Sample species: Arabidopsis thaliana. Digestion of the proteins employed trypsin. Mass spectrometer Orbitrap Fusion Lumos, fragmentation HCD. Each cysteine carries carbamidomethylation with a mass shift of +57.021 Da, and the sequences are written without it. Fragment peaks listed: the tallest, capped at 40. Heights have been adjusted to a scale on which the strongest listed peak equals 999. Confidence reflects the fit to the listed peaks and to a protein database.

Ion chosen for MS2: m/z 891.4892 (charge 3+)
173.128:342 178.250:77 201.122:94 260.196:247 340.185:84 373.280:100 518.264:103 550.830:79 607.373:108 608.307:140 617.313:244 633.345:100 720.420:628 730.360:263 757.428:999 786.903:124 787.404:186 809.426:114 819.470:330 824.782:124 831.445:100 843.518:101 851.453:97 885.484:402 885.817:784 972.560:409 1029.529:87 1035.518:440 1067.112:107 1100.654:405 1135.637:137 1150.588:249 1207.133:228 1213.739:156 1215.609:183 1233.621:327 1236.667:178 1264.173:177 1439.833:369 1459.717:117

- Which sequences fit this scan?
  SISDHRLPEPTPEIKEEVLEILK (very high)

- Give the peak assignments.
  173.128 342 a2
178.250 77 ?
201.122 94 b2
260.196 247 y2
340.185 84 int(LPE)
373.280 100 y3
518.264 103 b9++
550.830 79 y9++
607.373 108 y10++
608.307 140 b11-H2O++
617.313 244 b11++
633.345 100 ?
720.420 628 y12++
730.360 263 b13++
757.428 999 ?
786.903 124 b14++
787.404 186 b14++ isotope
809.426 114 b7
819.470 330 y14++
824.782 124 y21+++
831.445 100 ?
843.518 101 y7
851.453 97 ?
885.484 402 precursor-H2O+++
885.817 784 precursor-NH3+++
972.560 409 y8
1029.529 87 b18++
1035.518 440 b9
1067.112 107 y18++
1100.654 405 y9
1135.637 137 y19++
1150.588 249 b20++
1207.133 228 b21++
1213.739 156 y10
1215.609 183 b11-H2O
1233.621 327 b11
1236.667 178 y21++
1264.173 177 ?
1439.833 369 y12
1459.717 117 b13